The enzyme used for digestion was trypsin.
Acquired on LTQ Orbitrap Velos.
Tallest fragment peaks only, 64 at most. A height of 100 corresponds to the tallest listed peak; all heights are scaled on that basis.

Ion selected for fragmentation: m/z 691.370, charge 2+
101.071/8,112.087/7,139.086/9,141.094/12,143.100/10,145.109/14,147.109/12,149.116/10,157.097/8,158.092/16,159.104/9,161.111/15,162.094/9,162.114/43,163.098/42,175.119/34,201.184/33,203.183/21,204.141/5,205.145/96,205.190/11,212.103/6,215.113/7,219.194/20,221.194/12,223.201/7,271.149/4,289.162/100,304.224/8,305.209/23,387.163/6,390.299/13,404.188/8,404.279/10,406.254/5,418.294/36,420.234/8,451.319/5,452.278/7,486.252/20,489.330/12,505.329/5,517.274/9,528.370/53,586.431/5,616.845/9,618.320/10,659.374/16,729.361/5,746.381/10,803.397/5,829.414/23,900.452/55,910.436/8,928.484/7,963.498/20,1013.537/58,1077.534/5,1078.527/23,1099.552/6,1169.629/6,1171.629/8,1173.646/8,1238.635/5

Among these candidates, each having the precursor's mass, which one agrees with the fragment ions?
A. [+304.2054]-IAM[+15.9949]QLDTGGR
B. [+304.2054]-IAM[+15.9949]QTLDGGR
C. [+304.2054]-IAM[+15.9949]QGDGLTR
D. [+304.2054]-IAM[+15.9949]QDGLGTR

Option B. For the b and y ions, the match counts are 6 for A, 8 for B, 5 for C and 5 for D.

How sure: 99%
What each peak is:
m/z 101.07: imm Q
m/z 112.09: imm R-NH3
m/z 158.09: y1-NH3
m/z 175.12: y1
m/z 215.11: y2-NH3
m/z 271.15: y3-H2O
m/z 289.16: y3
m/z 387.16: y4-NH3
m/z 390.30: a1
m/z 404.19: y4
m/z 418.29: b1
m/z 489.33: b2
m/z 517.27: y5
m/z 618.32: y6
m/z 659.37: prec-CH4SO 2+
m/z 729.36: y7-NH3
m/z 746.38: y7
m/z 829.41: y8-CH4SO
m/z 900.45: y9-CH4SO